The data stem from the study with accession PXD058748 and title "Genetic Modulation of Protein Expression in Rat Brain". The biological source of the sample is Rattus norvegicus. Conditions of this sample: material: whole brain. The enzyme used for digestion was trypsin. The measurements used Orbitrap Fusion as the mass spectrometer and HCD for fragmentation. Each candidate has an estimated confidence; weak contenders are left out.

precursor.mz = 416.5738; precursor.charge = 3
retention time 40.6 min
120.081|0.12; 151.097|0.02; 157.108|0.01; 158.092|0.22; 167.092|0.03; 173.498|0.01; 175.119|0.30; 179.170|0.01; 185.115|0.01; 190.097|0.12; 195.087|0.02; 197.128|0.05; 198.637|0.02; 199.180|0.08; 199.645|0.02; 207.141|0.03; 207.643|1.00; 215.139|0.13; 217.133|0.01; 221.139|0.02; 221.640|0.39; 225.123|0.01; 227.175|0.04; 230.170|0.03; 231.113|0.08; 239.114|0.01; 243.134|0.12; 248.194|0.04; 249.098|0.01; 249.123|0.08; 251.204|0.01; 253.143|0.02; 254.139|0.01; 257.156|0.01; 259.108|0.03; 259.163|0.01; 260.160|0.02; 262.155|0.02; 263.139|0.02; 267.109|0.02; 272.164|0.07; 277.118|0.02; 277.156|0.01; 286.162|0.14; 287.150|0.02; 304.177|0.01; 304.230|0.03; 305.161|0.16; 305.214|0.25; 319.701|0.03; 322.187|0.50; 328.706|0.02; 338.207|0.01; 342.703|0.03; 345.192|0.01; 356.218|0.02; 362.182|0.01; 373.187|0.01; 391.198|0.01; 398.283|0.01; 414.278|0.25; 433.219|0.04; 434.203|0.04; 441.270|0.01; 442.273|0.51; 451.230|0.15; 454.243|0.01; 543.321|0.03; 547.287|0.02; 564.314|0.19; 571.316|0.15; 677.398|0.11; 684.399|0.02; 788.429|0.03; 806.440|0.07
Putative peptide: [TMTpro]-HELIEFR
Estimated confidence: firm
Mods: a TMTpro tag on the N-terminus
Chemical formula: C51[13C]7H91N13[15N]2O15
Calculated monoisotopic mass: 1246.6995 Da
Neutral mass: 1246.700 Da
Residues whose order the peaks leave open: none
Fragment matches: 120.081 is F immonium, 157.108 is y1-H2O, 158.092 is y1-NH3, 175.119 is y1, 199.180 is int. LI-CO, 215.139 is int. EL-CO, 221.640 is b1++, 225.123 is int. EL-H2O, 227.175 is int. LI, 243.134 is int. EL, 249.123 is int. EF-CO, 259.108 is int. EF-H2O, 277.118 is int. EF, 277.156 is b2-H2O++, 286.162 is b2++, 304.177 is y2-H2O, 305.161 is y2-NH3, 305.214 is cleaved tag, 322.187 is y2, 338.207 is int. ELI-H2O, 342.703 is b3++, 356.218 is int. ELI, 414.278 is a1, 433.219 is y3-H2O, 434.203 is y3-NH3, 442.273 is b1, 451.230 is y3, 543.321 is a2, 547.287 is y4-NH3, 564.314 is y4, 571.316 is b2, 677.398 is y5, 684.399 is b3, 788.429 is y6-H2O, 806.440 is y6